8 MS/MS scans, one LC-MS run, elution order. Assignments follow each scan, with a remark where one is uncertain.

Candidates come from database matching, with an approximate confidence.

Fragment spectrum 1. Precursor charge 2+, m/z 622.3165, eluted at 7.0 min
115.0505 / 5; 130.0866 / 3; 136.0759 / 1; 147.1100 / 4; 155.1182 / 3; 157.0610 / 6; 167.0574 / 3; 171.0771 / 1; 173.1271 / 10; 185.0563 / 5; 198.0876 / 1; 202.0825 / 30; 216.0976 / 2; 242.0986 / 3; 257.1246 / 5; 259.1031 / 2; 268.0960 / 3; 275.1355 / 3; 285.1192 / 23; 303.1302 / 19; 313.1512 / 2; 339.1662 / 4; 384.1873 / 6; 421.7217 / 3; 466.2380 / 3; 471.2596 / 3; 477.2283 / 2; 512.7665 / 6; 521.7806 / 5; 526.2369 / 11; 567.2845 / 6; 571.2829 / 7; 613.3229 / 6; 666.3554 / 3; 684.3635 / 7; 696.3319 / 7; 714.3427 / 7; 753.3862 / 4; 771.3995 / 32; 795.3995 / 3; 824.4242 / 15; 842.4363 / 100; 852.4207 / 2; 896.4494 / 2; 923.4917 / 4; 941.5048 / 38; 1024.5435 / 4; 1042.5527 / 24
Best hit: SNTVASLH[Carbamidomethyl]TEK [0.55]; alternatively SNTVASLHTE[Carbamidomethyl]K [0.15]
Too few site-determining ions to place the modification firmly.
Assignments, assuming the first: 130.09 = y1-NH3, 185.06 = b2-NH3, 198.09 = int. NT-H2O, 202.08 = b2, 216.10 = int. NT, 275.14 = a3, 285.12 = b3-H2O, 303.13 = b3, 384.19 = b4-H2O, 421.72 = y7(2+), 466.24 = int. ASLH[Carbamidomethyl], 471.26 = y8(2+), 521.78 = y9(2+), 571.28 = y4, 666.36 = y5-H2O, 684.36 = y5, 753.39 = y6-H2O, 771.40 = y6, 824.42 = y7-H2O, 842.44 = y7, 923.49 = y8-H2O, 941.50 = y8, 1024.54 = y9-H2O, 1042.55 = y9

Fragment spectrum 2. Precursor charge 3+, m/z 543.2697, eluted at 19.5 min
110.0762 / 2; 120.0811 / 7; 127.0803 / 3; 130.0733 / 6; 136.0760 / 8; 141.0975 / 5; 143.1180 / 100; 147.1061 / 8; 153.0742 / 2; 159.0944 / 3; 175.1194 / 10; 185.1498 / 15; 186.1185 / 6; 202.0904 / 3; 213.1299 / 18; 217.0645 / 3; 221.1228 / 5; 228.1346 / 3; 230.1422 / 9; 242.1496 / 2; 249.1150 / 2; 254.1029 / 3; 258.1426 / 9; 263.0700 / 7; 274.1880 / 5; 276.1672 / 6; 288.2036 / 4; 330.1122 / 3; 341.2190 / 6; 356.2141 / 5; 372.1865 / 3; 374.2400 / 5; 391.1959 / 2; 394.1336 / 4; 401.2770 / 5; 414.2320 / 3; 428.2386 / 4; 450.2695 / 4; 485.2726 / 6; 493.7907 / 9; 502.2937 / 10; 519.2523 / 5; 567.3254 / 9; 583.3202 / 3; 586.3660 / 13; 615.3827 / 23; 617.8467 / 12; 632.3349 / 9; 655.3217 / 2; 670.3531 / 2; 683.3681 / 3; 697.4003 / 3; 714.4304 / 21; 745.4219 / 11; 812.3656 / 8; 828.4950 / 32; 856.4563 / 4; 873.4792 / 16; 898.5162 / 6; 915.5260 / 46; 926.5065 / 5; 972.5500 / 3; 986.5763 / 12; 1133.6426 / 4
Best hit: M[Oxidation]DMTFSK[Carbamidomethyl]QNALLR [0.90]
Protein's organism: Homo sapiens
Assignments: 120.08 = Imm-F, 175.12 = y1, 263.07 = b2, 288.20 = y2, 330.11 = b3-CH4SO, 450.27 = y7(2+), 485.27 = y8-NH3(2+), 493.79 = y8(2+), 567.33 = y9(2+), 586.37 = y5, 617.85 = y10(2+), 683.37 = y11(2+), 697.40 = y6-NH3, 714.43 = y6, 986.58 = y8, 1133.64 = y9

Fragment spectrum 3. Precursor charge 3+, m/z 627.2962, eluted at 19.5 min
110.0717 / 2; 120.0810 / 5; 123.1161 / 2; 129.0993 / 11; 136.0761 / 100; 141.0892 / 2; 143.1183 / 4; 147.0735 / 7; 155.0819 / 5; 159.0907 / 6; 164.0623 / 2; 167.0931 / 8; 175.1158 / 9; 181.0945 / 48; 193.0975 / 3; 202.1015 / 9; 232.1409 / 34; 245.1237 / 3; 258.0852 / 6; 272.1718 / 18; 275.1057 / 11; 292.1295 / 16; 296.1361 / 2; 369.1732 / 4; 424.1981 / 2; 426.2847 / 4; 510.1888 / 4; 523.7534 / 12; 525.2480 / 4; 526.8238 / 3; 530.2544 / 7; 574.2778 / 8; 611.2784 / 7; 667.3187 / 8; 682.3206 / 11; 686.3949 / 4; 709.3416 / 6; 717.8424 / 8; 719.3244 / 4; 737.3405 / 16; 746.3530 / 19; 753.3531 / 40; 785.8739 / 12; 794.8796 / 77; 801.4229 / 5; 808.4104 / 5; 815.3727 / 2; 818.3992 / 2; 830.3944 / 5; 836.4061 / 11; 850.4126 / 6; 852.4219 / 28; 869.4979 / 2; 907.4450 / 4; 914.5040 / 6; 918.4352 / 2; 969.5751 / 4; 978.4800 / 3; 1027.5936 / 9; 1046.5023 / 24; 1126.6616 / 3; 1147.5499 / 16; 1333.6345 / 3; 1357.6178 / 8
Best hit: YQPGTWTH[Carbamidomethyl]VAATYDGR [0.90]
Protein's organism: Homo sapiens
Assignments: 110.07 = Imm-H, 136.08 = Imm-Y, 155.08 = int. PG, 159.09 = Imm-W, 232.14 = y2, 275.11 = b2-NH3, 292.13 = b2, 296.14 = int. TH[Carbamidomethyl], 523.75 = y9(2+), 530.25 = y14(3+), 574.28 = y10(2+), 611.28 = y5, 667.32 = y11(2+), 682.32 = y6, 717.84 = y12(2+), 737.34 = y13-H2O(2+), 746.35 = y13(2+), 753.35 = y7, 785.87 = y14-H2O(2+), 794.88 = y14(2+), 852.42 = y8, 1046.50 = y9, 1147.55 = y10, 1333.63 = y11

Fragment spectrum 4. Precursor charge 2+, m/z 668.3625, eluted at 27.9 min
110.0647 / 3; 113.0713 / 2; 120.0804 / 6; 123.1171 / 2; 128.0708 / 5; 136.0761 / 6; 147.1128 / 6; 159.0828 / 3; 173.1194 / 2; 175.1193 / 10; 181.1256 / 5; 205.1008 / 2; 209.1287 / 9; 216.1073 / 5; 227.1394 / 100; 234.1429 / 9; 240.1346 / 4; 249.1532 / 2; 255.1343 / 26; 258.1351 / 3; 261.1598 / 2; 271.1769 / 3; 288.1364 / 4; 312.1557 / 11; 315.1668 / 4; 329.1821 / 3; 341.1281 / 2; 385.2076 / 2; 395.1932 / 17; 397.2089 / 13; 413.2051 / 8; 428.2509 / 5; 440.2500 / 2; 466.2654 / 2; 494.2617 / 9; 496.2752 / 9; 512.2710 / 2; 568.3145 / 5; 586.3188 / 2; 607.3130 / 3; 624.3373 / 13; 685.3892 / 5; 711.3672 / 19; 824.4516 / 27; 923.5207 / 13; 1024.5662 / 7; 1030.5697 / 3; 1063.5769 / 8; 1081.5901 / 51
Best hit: [Delta:H(2)C(2)]-EVGTVLSQVYSK [0.85]
Protein's organism: Homo sapiens
Assignments: 128.07 = a1, 136.08 = Imm-Y, 147.11 = y1, 227.14 = a2, 234.14 = y2, 255.13 = b2, 312.16 = b3, 315.17 = int. SQV, 329.18 = int. LSQ, 385.21 = a4, 395.19 = b4-H2O, 397.21 = y3, 413.21 = b4, 428.25 = int. VLSQ, 494.26 = b5-H2O, 496.28 = y4, 512.27 = b5, 607.31 = y5-NH3, 624.34 = y5, 711.37 = y6, 824.45 = y7, 923.52 = y8, 1024.57 = y9, 1063.58 = y10-H2O, 1081.59 = y10

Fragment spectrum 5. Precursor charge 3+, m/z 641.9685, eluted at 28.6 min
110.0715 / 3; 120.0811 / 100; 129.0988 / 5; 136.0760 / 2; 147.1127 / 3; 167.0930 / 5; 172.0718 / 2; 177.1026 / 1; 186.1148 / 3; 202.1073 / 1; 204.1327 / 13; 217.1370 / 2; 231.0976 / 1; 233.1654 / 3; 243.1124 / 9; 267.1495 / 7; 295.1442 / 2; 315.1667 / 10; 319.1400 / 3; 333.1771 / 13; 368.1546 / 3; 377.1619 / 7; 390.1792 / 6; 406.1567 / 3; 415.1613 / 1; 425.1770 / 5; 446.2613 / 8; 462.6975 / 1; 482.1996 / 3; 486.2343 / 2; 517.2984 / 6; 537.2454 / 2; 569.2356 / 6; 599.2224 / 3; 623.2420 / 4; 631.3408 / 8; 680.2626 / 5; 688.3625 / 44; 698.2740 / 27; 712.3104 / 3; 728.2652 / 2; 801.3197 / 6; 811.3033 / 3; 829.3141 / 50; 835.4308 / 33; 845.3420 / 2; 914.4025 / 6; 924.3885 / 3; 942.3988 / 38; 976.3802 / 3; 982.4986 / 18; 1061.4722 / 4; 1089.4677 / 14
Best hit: TEH[Carbamidomethyl]GSEMLFFGNAIEGK [0.65]; alternatively [Carbamidomethyl]-TEHGSEMLFFGNAIEGK [0.05]
Too few site-determining ions to place the modification firmly.
Assignments, assuming the first: 110.07 = Imm-H, 120.08 = Imm-F, 147.11 = y1, 167.09 = y3(2+), 172.07 = int. GN, 204.13 = y2, 231.10 = b2, 267.15 = int. FF-CO, 295.14 = int. FF, 315.17 = y3-H2O, 319.14 = int. FGN, 333.18 = y3, 390.18 = int. FGNA, 406.16 = b7-H2O(2+), 415.16 = b7(2+), 425.18 = b3, 446.26 = y4, 462.70 = b8-H2O(2+), 482.20 = b4, 517.30 = y5, 569.24 = b5, 631.34 = y6, 680.26 = b6-H2O, 688.36 = y7, 698.27 = b6, 801.32 = a7, 811.30 = b7-H2O, 829.31 = b7, 835.43 = y8, 914.40 = a8, 924.39 = b8-H2O, 942.40 = b8, 982.50 = y9, 1061.47 = a9, 1089.47 = b9

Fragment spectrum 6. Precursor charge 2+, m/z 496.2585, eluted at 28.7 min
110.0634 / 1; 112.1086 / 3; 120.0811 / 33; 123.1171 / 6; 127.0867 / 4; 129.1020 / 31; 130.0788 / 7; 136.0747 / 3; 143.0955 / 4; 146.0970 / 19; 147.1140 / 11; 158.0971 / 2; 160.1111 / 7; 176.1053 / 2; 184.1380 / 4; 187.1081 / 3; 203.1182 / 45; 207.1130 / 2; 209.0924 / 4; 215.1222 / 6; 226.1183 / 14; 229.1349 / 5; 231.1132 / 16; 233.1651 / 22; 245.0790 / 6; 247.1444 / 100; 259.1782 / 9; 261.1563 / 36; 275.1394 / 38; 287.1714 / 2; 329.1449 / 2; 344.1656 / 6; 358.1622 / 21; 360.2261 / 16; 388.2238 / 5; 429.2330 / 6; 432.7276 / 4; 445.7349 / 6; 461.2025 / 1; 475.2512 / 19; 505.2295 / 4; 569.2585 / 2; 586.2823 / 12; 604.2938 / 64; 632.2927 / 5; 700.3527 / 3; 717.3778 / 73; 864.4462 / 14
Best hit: [Delta:H(2)C(2)]-TFIEDVNK [0.80]
Assignments: 120.08 = Imm-F, 129.10 = y1-H2O, 147.11 = y1, 245.08 = int. ED, 247.14 = a2, 261.16 = y2, 275.14 = b2, 329.14 = int. DVN, 358.16 = int. IED, 360.23 = y3, 388.22 = b3, 432.73 = y7(2+), 475.25 = y4, 505.23 = int. FIED, 586.28 = y5-H2O, 604.29 = y5, 632.29 = b5, 700.35 = y6-NH3, 717.38 = y6, 864.45 = y7

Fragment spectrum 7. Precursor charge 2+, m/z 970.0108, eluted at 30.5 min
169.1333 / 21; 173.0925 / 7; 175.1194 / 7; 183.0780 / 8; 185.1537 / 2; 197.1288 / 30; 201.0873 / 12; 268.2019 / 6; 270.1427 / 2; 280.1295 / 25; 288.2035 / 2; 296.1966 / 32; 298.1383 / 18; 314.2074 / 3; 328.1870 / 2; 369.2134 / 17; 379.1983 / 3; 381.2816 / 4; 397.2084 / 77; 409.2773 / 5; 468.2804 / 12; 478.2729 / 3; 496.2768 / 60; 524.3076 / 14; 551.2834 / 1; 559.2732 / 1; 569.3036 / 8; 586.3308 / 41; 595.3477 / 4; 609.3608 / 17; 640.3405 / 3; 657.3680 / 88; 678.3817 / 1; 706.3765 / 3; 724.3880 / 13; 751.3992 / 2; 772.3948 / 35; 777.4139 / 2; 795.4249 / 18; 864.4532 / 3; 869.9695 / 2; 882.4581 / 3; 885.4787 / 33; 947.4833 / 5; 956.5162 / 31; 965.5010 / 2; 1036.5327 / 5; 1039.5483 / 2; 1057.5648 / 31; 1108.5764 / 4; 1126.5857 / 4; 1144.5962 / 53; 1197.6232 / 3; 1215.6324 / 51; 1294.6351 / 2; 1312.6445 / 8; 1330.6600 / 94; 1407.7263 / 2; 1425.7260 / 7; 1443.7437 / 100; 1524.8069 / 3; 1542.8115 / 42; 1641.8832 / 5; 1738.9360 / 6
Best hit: [Delta:H(2)C(2)]-SSPVVIDASTAIDAPSNLR [0.85]
Protein's organism: Homo sapiens
Assignments: 169.13 = int. PV-CO, 173.09 = a2, 175.12 = y1, 183.08 = b2-H2O, 197.13 = int. PV, 201.09 = b2, 270.14 = a3, 280.13 = b3-H2O, 288.20 = y2, 296.20 = int. PVV, 298.14 = b3, 328.19 = int. VID, 369.21 = a4, 379.20 = b4-H2O, 397.21 = b4, 468.28 = a5, 496.28 = b5, 524.31 = int. PVVID, 569.30 = y5-NH3, 586.33 = y5, 595.35 = int. PVVIDA, 609.36 = b6, 640.34 = y6-NH3, 657.37 = y6, 706.38 = b7-H2O, 724.39 = b7, 772.39 = y7, 777.41 = b8-H2O, 795.42 = b8, 864.45 = b9-H2O, 869.97 = y17(2+), 882.46 = b9, 885.48 = y8, 956.52 = y9, 965.50 = b10-H2O, 1036.53 = b11-H2O, 1039.55 = y10-H2O, 1057.56 = y10, 1126.59 = y11-H2O, 1144.60 = y11, 1197.62 = y12-H2O, 1215.63 = y12, 1312.64 = y13-H2O, 1330.66 = y13, 1425.73 = y14-H2O, 1443.74 = y14, 1524.81 = y15-H2O, 1542.81 = y15, 1641.88 = y16, 1738.94 = y17

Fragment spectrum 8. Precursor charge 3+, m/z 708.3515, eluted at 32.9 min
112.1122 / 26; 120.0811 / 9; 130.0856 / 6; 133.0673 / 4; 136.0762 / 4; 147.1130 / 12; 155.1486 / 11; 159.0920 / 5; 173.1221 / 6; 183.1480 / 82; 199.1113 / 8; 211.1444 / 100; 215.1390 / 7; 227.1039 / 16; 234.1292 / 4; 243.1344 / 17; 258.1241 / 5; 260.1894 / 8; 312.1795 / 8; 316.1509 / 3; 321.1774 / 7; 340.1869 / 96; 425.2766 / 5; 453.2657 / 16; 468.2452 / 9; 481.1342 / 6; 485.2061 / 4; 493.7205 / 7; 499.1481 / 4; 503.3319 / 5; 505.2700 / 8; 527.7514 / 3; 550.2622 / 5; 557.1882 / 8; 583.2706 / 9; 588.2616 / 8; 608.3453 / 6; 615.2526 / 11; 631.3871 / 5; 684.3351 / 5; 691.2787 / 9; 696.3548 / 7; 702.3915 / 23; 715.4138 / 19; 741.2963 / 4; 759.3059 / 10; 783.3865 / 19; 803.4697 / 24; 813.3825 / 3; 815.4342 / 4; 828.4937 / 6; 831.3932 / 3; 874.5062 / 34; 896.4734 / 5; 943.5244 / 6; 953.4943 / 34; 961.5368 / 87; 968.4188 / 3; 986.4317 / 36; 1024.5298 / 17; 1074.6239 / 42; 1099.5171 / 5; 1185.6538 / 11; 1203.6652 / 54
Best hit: FDH[Carbamidomethyl]TNSLNIAGLSLDFSSK [0.35]; alternatively [Carbamidomethyl]-FDHTNSLNIAGLSLDFSSK [0.20]; alternatively FD[Carbamidomethyl]HTNSLNIAGLSLDFSSK [0.05]
Too few site-determining ions to place the modification firmly.
Assignments, assuming the first: 120.08 = Imm-F, 130.09 = y1-NH3, 147.11 = y1, 316.15 = int. SLD, 321.18 = y3, 468.25 = y4, 485.21 = b8-NH3(2+), 493.72 = b8(2+), 550.26 = b9(2+), 583.27 = y5, 696.35 = y6, 741.30 = b6-H2O, 759.31 = b6, 783.39 = y7, 896.47 = y8, 953.49 = y9, 968.42 = b8-H2O, 986.43 = b8, 1024.53 = y10, 1099.52 = b9

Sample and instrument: Organism of origin: Homo sapiens. Lectin (MGL, WFL, VVL) pull-down from amniotic fluid; TCEP reduction, MMTS alkylation, trypsin digestion; Evosep One with PepSep C18 column (44 or 88 min gradient); Orbitrap Exploris 480, positive mode, DDA top 40, HCD. Sample conditions: material: amniotic fluid. Digestion: trypsin. Data acquired on Orbitrap Exploris 480.